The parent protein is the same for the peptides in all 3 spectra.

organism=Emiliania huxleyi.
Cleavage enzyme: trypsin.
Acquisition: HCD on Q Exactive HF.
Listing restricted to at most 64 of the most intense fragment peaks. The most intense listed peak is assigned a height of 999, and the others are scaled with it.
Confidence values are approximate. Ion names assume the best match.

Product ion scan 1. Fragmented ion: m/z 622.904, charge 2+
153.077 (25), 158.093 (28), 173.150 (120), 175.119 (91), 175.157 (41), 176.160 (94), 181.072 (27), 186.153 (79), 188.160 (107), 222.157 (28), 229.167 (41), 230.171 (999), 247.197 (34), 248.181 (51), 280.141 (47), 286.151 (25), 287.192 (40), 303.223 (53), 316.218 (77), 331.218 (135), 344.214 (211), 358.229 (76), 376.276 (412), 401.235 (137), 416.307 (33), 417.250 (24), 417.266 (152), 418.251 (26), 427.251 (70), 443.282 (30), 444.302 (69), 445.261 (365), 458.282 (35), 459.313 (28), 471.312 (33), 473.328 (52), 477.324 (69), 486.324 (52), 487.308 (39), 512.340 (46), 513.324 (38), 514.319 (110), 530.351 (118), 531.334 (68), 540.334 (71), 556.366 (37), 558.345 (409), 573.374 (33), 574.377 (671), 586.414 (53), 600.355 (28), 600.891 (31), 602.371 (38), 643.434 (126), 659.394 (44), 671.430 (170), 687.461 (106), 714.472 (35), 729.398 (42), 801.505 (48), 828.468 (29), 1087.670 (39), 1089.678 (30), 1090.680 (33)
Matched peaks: 376.28 is y1, 477.32 is y2, 574.38 is y3, 687.46 is y4, 344.21 is b1, 445.26 is b2, 558.35 is b3, 671.43 is b4, 459.31 is y2-H2O, 556.37 is y3-H2O, 427.25 is b2-H2O, 540.33 is b3-H2O, 316.22 is a1, 417.27 is a2, 530.35 is a3, 643.43 is a4, 230.17 is tag ion
Best match: (+229.16)-NTIIPTK(+229.16), 99%

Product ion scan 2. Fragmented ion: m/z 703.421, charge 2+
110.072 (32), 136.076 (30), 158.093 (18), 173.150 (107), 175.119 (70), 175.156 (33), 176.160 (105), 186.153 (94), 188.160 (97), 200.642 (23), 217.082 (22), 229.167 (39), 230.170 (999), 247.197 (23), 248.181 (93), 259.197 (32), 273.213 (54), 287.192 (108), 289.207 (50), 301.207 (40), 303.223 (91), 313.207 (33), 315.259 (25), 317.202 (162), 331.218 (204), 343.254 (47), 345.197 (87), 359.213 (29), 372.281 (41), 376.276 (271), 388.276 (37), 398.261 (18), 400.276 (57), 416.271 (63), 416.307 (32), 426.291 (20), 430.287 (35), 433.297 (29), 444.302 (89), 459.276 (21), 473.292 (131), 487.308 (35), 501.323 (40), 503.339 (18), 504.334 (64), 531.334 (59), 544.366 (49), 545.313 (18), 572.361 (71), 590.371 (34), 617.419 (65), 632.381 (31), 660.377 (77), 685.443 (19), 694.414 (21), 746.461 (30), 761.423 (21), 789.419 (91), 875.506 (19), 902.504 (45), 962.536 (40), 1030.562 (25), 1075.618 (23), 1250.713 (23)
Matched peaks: 376.28 is y1, 504.33 is y2, 617.42 is y3, 746.46 is y4, 875.51 is y5, 962.54 is y6, 1075.62 is y7, 331.22 is b1, 444.30 is b2, 531.33 is b3, 660.38 is b4, 789.42 is b5, 902.50 is b6, 1030.56 is b7, 487.31 is y2-NH3, 426.29 is b2-H2O, 303.22 is a1, 416.31 is a2, 503.34 is a3, 632.38 is a4, 761.42 is a5, 694.41 is p-H2O^2, 230.17 is tag ion
Best match: (+229.16)-TLSEELQK(+229.16), 99%

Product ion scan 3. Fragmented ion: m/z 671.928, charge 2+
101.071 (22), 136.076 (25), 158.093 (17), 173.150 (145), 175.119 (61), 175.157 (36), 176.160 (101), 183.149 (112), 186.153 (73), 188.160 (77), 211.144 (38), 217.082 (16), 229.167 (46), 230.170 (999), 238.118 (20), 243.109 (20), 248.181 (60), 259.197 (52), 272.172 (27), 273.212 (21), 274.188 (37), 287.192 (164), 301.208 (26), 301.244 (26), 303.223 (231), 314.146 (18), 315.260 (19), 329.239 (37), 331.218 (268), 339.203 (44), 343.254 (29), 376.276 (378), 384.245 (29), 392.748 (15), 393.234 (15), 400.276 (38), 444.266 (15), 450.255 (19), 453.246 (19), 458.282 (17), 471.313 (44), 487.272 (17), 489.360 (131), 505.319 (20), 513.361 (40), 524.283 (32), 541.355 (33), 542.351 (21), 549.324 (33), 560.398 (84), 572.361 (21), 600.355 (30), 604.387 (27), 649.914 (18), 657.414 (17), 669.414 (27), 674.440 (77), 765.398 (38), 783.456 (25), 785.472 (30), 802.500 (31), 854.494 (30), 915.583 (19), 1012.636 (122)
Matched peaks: 376.28 is y1, 489.36 is y2, 560.40 is y3, 674.44 is y4, 802.50 is y5, 915.58 is y6, 1012.64 is y7, 331.22 is b1, 541.36 is b3, 669.41 is b4, 783.46 is b5, 854.49 is b6, 657.41 is y4-NH3, 785.47 is y5-NH3, 303.22 is a1, 400.28 is a2, 513.36 is a3, 314.15 is internal QNA, 339.20 is internal PIQ, 453.25 is internal PIQN, 524.28 is internal PIQNA, 101.07 is immonium Q, 230.17 is tag ion
Best match: (+229.16)-TPIQNALK(+229.16), 99%

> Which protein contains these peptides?
Chaperone protein dnaK (dnaK, Q4G366).

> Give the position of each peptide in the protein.
TPIQNALK (312-319), NTIIPTK (409-415), TLSEELQK (580-587).

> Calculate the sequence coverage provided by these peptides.
Residues covered: 23; residues in the protein: 623; coverage: 4%.